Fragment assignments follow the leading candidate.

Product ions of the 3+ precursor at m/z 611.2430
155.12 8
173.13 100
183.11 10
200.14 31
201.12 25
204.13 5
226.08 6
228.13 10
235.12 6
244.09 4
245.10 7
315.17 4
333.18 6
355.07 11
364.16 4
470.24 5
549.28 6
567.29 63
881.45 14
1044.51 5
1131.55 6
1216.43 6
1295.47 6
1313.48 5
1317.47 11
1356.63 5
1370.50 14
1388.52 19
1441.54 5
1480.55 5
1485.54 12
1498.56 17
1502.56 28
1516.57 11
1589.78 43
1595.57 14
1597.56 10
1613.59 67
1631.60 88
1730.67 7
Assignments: 173.13 (a2) | 1631.60 (y16) | 1613.59 (y16-H2O) | 1502.56 (y15) | 201.12 (b2) | 1388.52 (y14) | 1370.50 (y14-H2O) | 1485.54 (y15-NH3) | 1317.47 (y13) | 183.11 (b2-H2O) | 1730.67 (y17) | 1216.43 (y12) | 244.09 (y3-H2O)
Assignment: TVENATSGETLEENGAGD and a calcium ion in place of two protons (+37.947 Da), position not fixed by the fragments, unlikely, 30% or another sequence or form, likely, 70%
Measured neutral mass: 1830.707 Da

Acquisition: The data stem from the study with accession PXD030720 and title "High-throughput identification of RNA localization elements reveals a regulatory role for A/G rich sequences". The sample material stems from Mus musculus. Conditions of this sample: material: RNA pull-down eluate from differentiated neuronal cell lysate; extract: desthiobiotinylated RNA affinity purification. Protease for the digest: trypsin. Which instrument? Q Exactive HF. These are deconvoluted peaks, so an ion of higher charge, the precursor included, can appear at its 1+ m/z.